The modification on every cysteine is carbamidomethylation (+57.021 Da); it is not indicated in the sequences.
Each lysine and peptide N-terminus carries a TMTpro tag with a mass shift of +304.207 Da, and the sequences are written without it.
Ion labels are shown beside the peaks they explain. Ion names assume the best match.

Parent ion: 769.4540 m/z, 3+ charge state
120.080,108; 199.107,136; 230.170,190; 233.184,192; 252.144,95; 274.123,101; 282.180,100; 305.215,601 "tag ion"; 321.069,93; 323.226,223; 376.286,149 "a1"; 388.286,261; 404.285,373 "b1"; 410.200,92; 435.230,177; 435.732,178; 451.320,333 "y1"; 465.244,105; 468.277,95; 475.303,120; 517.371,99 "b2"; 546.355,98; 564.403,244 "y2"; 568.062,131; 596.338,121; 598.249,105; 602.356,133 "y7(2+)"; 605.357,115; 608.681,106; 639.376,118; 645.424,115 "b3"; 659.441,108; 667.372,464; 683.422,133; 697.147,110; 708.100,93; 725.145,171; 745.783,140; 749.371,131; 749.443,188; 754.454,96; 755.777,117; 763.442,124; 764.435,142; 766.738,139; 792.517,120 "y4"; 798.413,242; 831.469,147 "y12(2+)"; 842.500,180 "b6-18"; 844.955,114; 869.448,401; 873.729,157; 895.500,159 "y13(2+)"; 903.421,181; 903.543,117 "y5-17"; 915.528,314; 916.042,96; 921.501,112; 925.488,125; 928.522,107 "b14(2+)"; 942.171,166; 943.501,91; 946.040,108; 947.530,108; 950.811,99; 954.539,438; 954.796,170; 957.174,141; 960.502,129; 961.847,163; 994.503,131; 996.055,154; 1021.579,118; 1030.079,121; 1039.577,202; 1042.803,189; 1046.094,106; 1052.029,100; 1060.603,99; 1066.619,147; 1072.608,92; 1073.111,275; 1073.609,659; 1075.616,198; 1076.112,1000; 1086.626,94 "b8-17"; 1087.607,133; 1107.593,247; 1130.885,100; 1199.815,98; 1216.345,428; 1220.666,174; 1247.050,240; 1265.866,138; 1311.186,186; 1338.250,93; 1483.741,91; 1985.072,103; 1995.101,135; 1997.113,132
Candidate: VLQAGSSRPWQEVLK
Certainty: 0.90
PTMs: only the fixed ones
Error: -0.1 ppm
Bond coverage: 7 of 14
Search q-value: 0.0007
Protein match: Angiotensin-converting enzyme (ACE, P12821)
Protein's organism: Homo sapiens

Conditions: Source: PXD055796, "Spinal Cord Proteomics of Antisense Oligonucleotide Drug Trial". This sample is of Homo sapiens origin. Recorded for this sample: run type: fraction series; material: spinal cord tissue; extract: high-pH reversed-phase peptide fraction; fraction: 23. The peptides result from digestion with trypsin. The mass spectrometer used was Orbitrap Astral, with HCD as the fragmentation method.